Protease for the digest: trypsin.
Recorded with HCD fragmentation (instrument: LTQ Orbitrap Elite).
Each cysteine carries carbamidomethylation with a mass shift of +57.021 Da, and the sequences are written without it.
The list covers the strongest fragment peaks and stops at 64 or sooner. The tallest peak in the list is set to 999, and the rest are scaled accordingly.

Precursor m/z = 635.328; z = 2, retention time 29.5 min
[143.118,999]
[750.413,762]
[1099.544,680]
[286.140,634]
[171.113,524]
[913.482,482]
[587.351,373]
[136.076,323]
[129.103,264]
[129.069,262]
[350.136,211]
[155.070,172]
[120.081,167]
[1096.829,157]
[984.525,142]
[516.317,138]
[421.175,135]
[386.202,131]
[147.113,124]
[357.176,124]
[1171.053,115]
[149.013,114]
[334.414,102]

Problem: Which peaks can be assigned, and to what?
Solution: a2 at 143.118; y6 at 750.413; y9 at 1099.544; b3 at 286.140; b2 at 171.113; y7 at 913.482; y5 at 587.351; Imm-Y at 136.076; y1-H2O at 129.103; internal DAY at 350.136; y8 at 984.525; y4 at 516.317; y3-NH3 at 386.202; y1 at 147.113; b4 at 357.176

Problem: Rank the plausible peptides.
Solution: AVDAYYALQQK (secure, 99%)

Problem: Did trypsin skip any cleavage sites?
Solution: It has none.

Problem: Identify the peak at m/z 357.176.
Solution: The peak at m/z 357.176 belongs to b4, i.e. the first 4 residues (AVDA), charge 1+.

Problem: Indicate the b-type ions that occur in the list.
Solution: b2, b3 and b4.